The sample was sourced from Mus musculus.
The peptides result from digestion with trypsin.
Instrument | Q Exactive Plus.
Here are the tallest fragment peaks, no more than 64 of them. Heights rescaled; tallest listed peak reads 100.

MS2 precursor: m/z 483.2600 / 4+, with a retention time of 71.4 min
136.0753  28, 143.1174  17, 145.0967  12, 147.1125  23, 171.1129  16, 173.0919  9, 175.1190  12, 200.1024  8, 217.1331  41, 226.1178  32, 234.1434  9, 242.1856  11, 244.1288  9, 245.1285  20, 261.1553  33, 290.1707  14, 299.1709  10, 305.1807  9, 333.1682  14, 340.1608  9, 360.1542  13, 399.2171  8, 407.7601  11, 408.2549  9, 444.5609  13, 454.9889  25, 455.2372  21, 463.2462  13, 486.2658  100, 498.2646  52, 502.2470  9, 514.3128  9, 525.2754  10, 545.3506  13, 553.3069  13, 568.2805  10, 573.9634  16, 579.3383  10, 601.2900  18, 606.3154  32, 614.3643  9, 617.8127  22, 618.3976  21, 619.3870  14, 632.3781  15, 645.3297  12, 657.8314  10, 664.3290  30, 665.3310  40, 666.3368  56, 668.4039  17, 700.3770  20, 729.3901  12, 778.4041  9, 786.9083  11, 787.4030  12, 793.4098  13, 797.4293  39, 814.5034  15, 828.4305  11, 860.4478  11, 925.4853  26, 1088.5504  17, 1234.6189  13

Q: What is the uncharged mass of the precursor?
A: 1929.011 Da [(m/z − 1.00728) × 4].

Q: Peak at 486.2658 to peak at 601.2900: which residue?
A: The gap comes to 115.0242. The residue that fits is aspartate (D), residue mass 115.0269.

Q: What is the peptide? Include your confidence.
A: IPFIRPADQYKDPQNK
Match confidence: 0.99

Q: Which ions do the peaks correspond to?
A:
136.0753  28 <Y immonium>, 143.1174  17 <none>, 145.0967  12 <none>, 147.1125  23 <y1+>, 171.1129  16 <none>, 173.0919  9 <none>, 175.1190  12 <none>, 200.1024  8 <none>, 217.1331  41 <none>, 226.1178  32 <none>, 234.1434  9 <none>, 242.1856  11 <none>, 244.1288  9 <y2-NH3+>, 245.1285  20 <none>, 261.1553  33 <y2+>, 290.1707  14 <none>, 299.1709  10 <none>, 305.1807  9 <none>, 333.1682  14 <none>, 340.1608  9 <PQN internal>, 360.1542  13 <none>, 399.2171  8 <none>, 407.7601  11 <none>, 408.2549  9 <none>, 444.5609  13 <none>, 454.9889  25 <y15++++>, 455.2372  21 <y15++++ isotope>, 463.2462  13 <none>, 486.2658  100 <y4+>, 498.2646  52 <none>, 502.2470  9 <y8-NH3++>, 514.3128  9 <PFIR internal>, 525.2754  10 <none>, 545.3506  13 <none>, 553.3069  13 <none>, 568.2805  10 <none>, 573.9634  16 <y14+++>, 579.3383  10 <none>, 601.2900  18 <y5+>, 606.3154  32 <y15+++>, 614.3643  9 <none>, 617.8127  22 <none>, 618.3976  21 <none>, 619.3870  14 <none>, 632.3781  15 <none>, 645.3297  12 <none>, 657.8314  10 <none>, 664.3290  30 <none>, 665.3310  40 <none>, 666.3368  56 <none>, 668.4039  17 <none>, 700.3770  20 <none>, 729.3901  12 <y6+>, 778.4041  9 <none>, 786.9083  11 <y13++>, 787.4030  12 <y13++ isotope>, 793.4098  13 <none>, 797.4293  39 <none>, 814.5034  15 <none>, 828.4305  11 <none>, 860.4478  11 <y14++>, 925.4853  26 <none>, 1088.5504  17 <none>, 1234.6189  13 <none>
Probable second peptide in the scan: VAQIKQIPFDASK/3 at m/z 482.28, with 171.1129 [b2+] | 234.1434 [y2+] | 299.1709 [b3+] | 305.1807 [y3+] | 664.3290 [y6+] | 668.4039 [b6+]